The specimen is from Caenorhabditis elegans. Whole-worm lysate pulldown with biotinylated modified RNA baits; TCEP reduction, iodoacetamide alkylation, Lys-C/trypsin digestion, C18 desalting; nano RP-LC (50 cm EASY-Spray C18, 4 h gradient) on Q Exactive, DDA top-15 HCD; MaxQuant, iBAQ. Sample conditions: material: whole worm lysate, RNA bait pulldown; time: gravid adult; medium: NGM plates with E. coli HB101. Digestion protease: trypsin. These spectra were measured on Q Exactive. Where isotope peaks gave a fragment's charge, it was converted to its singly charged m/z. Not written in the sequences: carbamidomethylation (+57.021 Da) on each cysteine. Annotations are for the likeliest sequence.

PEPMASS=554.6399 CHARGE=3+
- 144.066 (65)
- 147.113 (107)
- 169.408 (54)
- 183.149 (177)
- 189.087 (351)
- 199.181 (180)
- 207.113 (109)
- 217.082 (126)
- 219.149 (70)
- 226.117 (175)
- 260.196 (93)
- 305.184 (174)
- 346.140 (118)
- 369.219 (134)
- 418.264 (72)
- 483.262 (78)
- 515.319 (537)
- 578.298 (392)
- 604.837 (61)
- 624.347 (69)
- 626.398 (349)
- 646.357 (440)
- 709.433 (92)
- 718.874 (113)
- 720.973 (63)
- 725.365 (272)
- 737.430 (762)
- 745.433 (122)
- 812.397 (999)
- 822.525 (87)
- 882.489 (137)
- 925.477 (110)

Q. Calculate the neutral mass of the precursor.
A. Computed: 1660.898 Da. Method: (m/z − 1.00728) × 3.

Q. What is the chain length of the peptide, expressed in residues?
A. 14 residues.

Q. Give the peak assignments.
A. y1 +K (147.113) | y2 +L (260.196) | y4 +TG (418.264) | y5 +C (578.298) | y6 +F (725.365) | y7 +S (812.397) | y8 +L (925.477) | b6 (737.430) | b6(2+) (369.219) | a2 (199.181) | a6 (709.433) | int. PQ (226.117)

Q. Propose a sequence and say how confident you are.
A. LLREPQLSFCTGLK
P(correct): 99%

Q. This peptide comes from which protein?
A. RNA_ligase domain-containing protein (CELE_ZK287.7, Q23459), residues 125 to 138.